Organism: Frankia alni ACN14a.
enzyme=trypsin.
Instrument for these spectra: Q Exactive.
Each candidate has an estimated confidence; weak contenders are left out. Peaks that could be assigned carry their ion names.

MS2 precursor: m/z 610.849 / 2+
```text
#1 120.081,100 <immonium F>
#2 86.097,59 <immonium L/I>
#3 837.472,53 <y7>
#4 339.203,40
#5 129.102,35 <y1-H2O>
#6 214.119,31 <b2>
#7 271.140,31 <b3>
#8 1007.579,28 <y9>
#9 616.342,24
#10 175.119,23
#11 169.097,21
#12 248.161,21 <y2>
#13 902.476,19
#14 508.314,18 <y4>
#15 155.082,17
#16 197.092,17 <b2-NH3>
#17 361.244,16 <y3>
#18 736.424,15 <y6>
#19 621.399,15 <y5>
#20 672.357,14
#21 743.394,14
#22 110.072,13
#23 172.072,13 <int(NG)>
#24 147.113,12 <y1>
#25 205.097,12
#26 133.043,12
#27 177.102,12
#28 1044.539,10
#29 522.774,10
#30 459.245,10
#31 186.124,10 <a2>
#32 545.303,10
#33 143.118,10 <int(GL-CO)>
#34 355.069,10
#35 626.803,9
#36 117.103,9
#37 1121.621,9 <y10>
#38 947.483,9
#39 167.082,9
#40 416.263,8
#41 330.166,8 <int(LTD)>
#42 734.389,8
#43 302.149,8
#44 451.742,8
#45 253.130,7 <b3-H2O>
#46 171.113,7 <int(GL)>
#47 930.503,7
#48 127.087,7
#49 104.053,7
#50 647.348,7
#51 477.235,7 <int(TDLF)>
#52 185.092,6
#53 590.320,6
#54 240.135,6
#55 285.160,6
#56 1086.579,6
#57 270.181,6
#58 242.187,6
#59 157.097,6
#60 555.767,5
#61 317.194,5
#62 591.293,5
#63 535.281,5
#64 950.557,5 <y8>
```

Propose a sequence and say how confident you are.
- VNGLTDLFLTK	99%

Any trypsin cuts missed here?
There are none.

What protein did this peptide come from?
Adenylosuccinate synthetase (purA, Q0RBA3), residues 320 to 330.